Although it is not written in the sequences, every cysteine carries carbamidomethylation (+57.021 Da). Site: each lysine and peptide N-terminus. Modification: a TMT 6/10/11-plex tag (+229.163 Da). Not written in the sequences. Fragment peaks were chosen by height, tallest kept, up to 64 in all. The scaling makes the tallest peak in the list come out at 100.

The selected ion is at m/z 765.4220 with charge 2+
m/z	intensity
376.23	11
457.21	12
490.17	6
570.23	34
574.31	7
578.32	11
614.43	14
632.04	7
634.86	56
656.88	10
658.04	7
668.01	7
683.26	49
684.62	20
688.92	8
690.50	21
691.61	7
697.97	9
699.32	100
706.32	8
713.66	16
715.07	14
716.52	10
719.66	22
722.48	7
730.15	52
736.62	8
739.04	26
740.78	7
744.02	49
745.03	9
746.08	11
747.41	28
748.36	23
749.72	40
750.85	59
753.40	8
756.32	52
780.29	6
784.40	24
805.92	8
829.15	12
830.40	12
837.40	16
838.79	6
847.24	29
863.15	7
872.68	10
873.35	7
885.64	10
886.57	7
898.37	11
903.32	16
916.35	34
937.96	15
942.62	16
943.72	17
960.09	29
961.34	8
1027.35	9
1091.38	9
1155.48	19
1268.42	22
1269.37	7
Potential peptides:
  NILLTNEQLEN (99%)
Mods: only the fixed ones
Formula: C63[13C]4H113N16[15N]O23
Monoisotopic mass: 1528.8300 Da
Cleavages seen: 7 of 10
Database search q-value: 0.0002
Protein match: Sideroflexin-1 (Sfxn1, Q99JR1)
Location: 36-46
Observed mass: 1528.829 Da
Specificity: one end was not made by the enzyme
Peaks accounted for:
376.23	11	?
457.21	12	b2
490.17	6	?
570.23	34	b3
574.31	7	?
578.32	11	?
614.43	14	?
632.04	7	y5
634.86	56	?
656.88	10	?
658.04	7	?
668.01	7	?
683.26	49	b4
684.62	20	?
688.92	8	?
690.50	21	?
691.61	7	?
697.97	9	?
699.32	100	?
706.32	8	?
713.66	16	?
715.07	14	?
716.52	10	?
719.66	22	?
722.48	7	?
730.15	52	?
736.62	8	?
739.04	26	?
740.78	7	?
744.02	49	?
745.03	9	?
746.08	11	y6
747.41	28	?
748.36	23	?
749.72	40	?
750.85	59	?
753.40	8	?
756.32	52	prec-H2O 2+
780.29	6	?
784.40	24	b5
805.92	8	?
829.15	12	?
830.40	12	?
837.40	16	?
838.79	6	?
847.24	29	y7
863.15	7	?
872.68	10	?
873.35	7	?
885.64	10	?
886.57	7	?
898.37	11	b6
903.32	16	?
916.35	34	?
937.96	15	?
942.62	16	?
943.72	17	?
960.09	29	?
961.34	8	?
1027.35	9	b7
1091.38	9	?
1155.48	19	b8
1268.42	22	?
1269.37	7	?

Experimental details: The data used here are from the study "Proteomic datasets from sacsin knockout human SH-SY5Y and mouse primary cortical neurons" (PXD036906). The analysed material came from Mus musculus. Digestion enzyme: trypsin. The method of fragmentation was CID. Fragment masses are of low resolution, good to about 0.5 m/z.